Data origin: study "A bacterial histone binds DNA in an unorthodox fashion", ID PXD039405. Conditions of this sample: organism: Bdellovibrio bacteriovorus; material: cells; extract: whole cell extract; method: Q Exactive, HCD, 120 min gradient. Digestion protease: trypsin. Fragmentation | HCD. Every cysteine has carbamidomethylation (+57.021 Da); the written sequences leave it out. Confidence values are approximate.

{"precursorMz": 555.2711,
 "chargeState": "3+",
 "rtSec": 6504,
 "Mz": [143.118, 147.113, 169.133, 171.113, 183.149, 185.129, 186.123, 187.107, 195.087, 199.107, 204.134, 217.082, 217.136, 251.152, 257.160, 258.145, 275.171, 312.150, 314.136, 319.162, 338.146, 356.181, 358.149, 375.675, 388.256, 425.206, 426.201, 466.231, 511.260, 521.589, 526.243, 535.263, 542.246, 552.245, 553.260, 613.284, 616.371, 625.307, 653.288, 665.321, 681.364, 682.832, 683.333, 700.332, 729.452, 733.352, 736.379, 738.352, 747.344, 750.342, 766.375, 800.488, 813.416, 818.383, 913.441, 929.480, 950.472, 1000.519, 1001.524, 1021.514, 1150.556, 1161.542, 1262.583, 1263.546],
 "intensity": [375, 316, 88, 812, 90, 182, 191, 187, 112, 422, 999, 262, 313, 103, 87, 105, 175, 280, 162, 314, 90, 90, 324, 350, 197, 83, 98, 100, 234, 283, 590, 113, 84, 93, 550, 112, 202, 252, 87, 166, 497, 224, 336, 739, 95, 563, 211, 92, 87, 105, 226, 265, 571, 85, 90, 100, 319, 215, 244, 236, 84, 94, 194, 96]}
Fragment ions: 147.11 y_1 +K, 204.13 y_2 +G, 319.16 y_3 +D, 466.23 y_4 +F, 553.26 y_5 +S, 700.33 y_6 +F, 813.42 y_7 +L, 950.47 y_8 +H, 1021.51 y_9 +A, 511.26 y_9^2, 1150.56 y_10 +E, 625.31 y_11^2 +V, 682.83 y_12^2 +D, 733.35 y_13^2 +T, 521.59 y_14^3 +P, 199.11 b_2 +TP, 426.20 b_8^2, 186.12 y_2-H2O, 187.11 y_2-NH3, 750.34 b_14-H2O^2, 171.11 a_2, 217.08 internal TD, 251.15 internal HL, 314.14 internal PTD, 338.15 internal EAH, 542.25 internal PTDVE, 613.28 internal PTDVEA, 683.33 y_12^2+i
Possible identities: {"TPTDVEAHLFSFDGK": 0.99}
Theoretical neutral mass: 1662.7890 Da | Bonds covered: 14 of 14 | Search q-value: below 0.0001 | Protein match: Tryptophan 2-monooxygenase (B9G79_06550, A0A1Z3N762) | Position in protein: 134-148 | Protein's organism: Bdellovibrio bacteriovorus | Residues the ladder does not order: none
Looks chimeric with: GHYPAPLQALEVIQK [z=3] - 195.09 b_2, 275.17 y_2, 358.15 b_3, 388.26 y_3, 526.24 b_5, 616.37 y_5, 729.45 y_6, 736.38 b_7, 800.49 y_7